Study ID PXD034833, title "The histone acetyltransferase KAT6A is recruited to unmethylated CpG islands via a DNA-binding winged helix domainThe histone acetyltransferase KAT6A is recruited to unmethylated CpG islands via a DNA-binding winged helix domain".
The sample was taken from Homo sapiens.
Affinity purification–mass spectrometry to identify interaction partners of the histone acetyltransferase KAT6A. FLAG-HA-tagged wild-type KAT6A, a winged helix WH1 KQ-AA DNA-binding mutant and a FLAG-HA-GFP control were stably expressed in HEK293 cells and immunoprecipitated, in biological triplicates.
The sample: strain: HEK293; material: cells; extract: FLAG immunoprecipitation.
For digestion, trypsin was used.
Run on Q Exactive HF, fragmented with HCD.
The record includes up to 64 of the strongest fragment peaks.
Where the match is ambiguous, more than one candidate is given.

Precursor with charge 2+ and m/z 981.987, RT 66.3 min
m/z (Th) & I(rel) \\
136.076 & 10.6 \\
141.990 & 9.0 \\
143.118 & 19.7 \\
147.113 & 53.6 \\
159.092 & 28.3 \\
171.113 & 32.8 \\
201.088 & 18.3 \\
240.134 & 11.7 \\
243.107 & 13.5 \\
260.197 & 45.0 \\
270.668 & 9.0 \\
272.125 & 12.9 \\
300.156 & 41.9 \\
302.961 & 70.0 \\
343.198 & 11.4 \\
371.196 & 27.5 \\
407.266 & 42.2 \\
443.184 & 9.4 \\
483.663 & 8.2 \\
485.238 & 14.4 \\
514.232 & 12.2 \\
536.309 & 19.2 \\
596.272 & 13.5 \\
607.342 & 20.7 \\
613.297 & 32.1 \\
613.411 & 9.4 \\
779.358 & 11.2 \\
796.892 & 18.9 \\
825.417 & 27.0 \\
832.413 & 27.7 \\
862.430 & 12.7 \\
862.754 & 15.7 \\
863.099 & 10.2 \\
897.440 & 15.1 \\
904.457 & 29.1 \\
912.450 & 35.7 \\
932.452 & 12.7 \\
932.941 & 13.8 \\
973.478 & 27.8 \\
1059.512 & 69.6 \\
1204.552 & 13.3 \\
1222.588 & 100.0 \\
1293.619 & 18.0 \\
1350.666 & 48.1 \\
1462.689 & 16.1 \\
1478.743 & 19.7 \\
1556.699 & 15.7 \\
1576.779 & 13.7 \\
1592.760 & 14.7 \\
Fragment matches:
| m/z | ion |
|---|---|
| 147.113 | y1 |
| 260.197 | y2 |
| 407.266 | y3 |
| 536.309 | y4 |
| 607.342 | y5 |
| 825.417 | y7 |
| 912.450 | y8 |
| 1059.512 | y9 |
| 1222.588 | y10 |
| 1350.666 | y11 |
| 1478.743 | y12 |
| 1592.760 | y13 |
| 796.892 | y13++ |
| 832.413 | y14++ |
| 932.452 | y16++ |
| 171.113 | b2 |
| 300.156 | b3 |
| 371.196 | b4 |
| 485.238 | b5 |
| 613.297 | b6 |
| 904.457 | b8 |
| 1556.699 | b14 |
| 1204.552 | y10-H2O |
| 596.272 | b6-NH3 |
| 143.118 | a2 |
| 343.198 | a4 |
| 973.478 | prec-NH3++ |
| 201.088 | AE internal |
| 243.107 | NQ internal |
| 272.125 | AEA internal |
| 136.076 | imm Y |
Suggested sequence: VAEANQKYFSSMAEFLK (almost certain, 99%)
Modified residues: none
Molecular formula: C89H135N21O27S
Precursor neutral mass: 1961.959 Da
Stretches of unproven order: S11-M12